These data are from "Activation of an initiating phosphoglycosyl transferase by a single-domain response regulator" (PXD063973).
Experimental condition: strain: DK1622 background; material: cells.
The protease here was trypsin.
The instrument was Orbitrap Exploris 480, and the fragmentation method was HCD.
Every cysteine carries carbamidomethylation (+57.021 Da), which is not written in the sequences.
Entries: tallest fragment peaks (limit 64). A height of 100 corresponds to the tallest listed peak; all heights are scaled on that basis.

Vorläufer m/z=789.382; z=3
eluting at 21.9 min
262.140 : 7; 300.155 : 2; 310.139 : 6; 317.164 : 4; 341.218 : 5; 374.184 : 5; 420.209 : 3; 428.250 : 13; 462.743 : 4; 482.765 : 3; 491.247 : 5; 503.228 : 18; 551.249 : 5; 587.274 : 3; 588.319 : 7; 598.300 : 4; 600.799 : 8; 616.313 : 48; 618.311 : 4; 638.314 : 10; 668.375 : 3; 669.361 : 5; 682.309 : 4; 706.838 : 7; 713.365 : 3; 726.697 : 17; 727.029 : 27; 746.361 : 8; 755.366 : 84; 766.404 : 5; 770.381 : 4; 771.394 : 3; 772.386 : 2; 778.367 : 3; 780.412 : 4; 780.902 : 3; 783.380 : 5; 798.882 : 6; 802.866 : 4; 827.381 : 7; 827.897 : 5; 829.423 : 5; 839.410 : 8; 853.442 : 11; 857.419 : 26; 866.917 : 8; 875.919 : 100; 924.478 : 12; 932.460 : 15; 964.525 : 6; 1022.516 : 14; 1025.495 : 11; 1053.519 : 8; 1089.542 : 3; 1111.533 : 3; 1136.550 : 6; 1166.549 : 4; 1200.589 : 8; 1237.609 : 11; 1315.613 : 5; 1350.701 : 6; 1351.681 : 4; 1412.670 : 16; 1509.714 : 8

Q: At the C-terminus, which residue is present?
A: Lysine (K).

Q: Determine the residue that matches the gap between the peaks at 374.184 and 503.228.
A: The interval measures 129.044 and matches glutamate (E), residue mass 129.043.

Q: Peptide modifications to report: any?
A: No, none to report.

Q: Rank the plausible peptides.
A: GMKGELPGSPPDFEASKFTQDK (prob. 99%)

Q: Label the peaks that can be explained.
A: [(262.140, "y2"), (300.155, "GEL internal"), (310.139, "PPD internal"), (317.164, "b3"), (374.184, "b4"), (420.209, "b9-H2O(2+)"), (428.250, "KGEL internal"), (462.743, "y8(2+)"), (491.247, "y4"), (503.228, "b5"), (551.249, "PGSPPD internal"), (588.319, "a6"), (598.300, "b6-H2O"), (600.799, "y10(2+)"), (616.313, "b6"), (638.314, "y5"), (706.838, "y12(2+)"), (713.365, "b7"), (726.697, "y20(3+)"), (727.029, "y20(3+) M+1"), (746.361, "y13-H2O(2+)"), (755.366, "y13(2+)"), (766.404, "y6"), (770.381, "b8"), (783.380, "prec-H2O(3+)"), (798.882, "y14(2+)"), (829.423, "a9"), (839.410, "b9-H2O"), (853.442, "y7"), (857.419, "b9"), (866.917, "y16-H2O(2+)"), (875.919, "y16(2+)"), (924.478, "y8"), (932.460, "y17(2+)"), (1025.495, "y19(2+)"), (1053.519, "y9"), (1089.542, "y20(2+)"), (1166.549, "b12"), (1200.589, "y10"), (1315.613, "y11"), (1412.670, "y12"), (1509.714, "y13")]